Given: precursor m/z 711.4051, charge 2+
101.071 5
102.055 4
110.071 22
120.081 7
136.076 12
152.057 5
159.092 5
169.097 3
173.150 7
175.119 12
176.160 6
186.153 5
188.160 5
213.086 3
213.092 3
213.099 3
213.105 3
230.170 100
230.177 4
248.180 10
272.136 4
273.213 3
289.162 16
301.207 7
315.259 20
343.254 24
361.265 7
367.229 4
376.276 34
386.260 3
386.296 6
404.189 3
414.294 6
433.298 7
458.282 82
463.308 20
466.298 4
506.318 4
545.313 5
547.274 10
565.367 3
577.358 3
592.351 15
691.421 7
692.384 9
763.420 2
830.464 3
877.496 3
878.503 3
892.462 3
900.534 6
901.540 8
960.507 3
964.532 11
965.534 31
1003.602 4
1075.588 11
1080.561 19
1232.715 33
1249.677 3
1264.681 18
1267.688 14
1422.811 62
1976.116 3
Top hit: [TMT6plex]-IN[Deamidated]SWVESK[TMT6plex]
Assignment confidence: 0.99
Alternatives: none found
PTMs: a TMT 6/10/11-plex tag on the N-terminus, deamidation on N2 and a TMT 6/10/11-plex tag on K8 | Elemental formula: C59[13C]8H106N12[15N]2O19 | Monoisotopic mass: 1420.7968 Da | Mass error: -0.8 ppm | Backbone bonds with an ion: 7 of 7 | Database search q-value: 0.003 | Precursor neutral mass: 1420.796 Da | Order not fixed by the main ion series: none
Explained peaks: immonium E (102.055); immonium W (159.092); cleaved tag (230.170); a1 (315.259); b1 (343.254); y1 (376.276); b2 (458.282); y2 (463.308); b3 (545.313); y3 (592.351); y4 (691.421); b5 (830.464); y5 (877.496); y6 (964.532)

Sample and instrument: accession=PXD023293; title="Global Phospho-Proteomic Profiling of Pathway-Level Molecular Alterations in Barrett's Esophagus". Source organism: Homo sapiens. Sample conditions: material: esophageal biopsy; multiplexed: Barrett's esophagus, paired adjacent normal and non-Barrett's control biopsies. The proteins underwent trypsin digestion. Instrument: Q Exactive HF-X. Fragment peaks have been charge-reduced to 1+ wherever their charge could be determined.